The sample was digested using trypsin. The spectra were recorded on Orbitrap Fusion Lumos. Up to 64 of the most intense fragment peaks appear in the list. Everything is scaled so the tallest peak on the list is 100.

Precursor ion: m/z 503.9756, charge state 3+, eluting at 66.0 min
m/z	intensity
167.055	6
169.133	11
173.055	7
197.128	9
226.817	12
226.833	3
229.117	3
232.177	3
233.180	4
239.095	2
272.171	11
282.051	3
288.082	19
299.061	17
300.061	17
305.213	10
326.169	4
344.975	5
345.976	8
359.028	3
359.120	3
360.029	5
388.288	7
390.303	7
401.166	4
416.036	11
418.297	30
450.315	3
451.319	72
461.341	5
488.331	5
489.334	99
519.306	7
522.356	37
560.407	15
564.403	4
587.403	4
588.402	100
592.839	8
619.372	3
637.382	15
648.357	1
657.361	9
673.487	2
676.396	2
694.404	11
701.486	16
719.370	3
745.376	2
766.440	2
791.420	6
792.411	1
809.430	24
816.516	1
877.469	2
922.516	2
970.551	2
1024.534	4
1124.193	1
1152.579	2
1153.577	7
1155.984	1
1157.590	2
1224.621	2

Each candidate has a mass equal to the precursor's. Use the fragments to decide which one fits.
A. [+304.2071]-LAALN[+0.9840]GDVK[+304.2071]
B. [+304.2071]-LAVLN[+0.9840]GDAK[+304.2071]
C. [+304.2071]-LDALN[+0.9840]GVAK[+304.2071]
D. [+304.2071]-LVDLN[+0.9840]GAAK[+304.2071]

Best fit: B

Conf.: confident, 99%
Marked peaks: N[+0.9840]G internal (173.055); LN[+0.9840] internal (229.117); N[+0.9840]GD internal (288.082); whole tag (305.213); N[+0.9840]GDA internal (359.120); a1+ (390.303); LN[+0.9840]GD internal (401.166); b1+ (418.297); y1+ (451.319); a2+ (461.341); b2+ (489.334); y2+ (522.356); a3+ (560.407); b3+ (588.402); y3-H2O+ (619.372); y3+ (637.382); a4+ (673.487); y4-H2O+ (676.396); y4+ (694.404); b4+ (701.486); y5-H2O+ (791.420); y5-NH3+ (792.411); y5+ (809.430); b5+ (816.516); y6+ (922.516); b7-H2O+ (970.551)